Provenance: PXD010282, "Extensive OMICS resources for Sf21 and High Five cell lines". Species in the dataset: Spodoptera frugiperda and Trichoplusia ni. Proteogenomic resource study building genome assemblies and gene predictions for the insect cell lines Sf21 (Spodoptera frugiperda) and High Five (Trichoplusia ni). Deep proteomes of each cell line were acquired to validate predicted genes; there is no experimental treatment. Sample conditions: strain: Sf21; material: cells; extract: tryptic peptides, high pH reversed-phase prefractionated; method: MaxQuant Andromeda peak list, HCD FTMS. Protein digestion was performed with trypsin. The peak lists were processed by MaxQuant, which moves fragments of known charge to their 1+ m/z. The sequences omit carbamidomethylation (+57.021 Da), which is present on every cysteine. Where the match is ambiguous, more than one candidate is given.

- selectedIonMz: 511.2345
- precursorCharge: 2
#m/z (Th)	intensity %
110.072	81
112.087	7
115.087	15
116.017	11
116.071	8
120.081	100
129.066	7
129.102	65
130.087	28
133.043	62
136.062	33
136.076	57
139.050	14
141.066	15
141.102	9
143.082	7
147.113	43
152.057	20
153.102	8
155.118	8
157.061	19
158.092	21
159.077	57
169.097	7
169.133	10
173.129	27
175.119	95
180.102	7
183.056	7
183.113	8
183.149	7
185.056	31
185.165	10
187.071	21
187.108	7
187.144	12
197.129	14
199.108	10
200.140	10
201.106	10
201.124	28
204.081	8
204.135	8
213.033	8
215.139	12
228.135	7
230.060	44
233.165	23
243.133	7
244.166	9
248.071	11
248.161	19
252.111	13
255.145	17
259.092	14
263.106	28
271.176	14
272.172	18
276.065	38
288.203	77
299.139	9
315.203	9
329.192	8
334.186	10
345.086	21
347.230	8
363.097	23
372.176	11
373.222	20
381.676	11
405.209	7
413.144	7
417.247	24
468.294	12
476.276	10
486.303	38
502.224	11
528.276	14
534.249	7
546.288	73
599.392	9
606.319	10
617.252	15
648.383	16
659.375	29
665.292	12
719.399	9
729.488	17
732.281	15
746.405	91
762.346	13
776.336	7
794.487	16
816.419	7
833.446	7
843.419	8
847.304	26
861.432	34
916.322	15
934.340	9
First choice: CN(deam)SIEEIR (prob. 99%)
Calculated mass: 1020.4546 Da; Mass error: -0.2 ppm; Explained intensity: 31%; Backbone bonds with an ion: 7 of 7; Residues the ladder does not order: none
Peak labels:
  112.087 imm R-NH3
  133.043 a1
  158.092 y1-NH3
  175.119 y1
  248.071 a2
  271.176 y2-NH3
  276.065 b2
  288.203 y2
  345.086 b3-H2O
  363.097 b3
  372.176 int(IEE)
  417.247 y3
  528.276 y4-H2O
  546.288 y4
  659.375 y5
  746.405 y6
  843.419 y7-H2O
  861.432 y7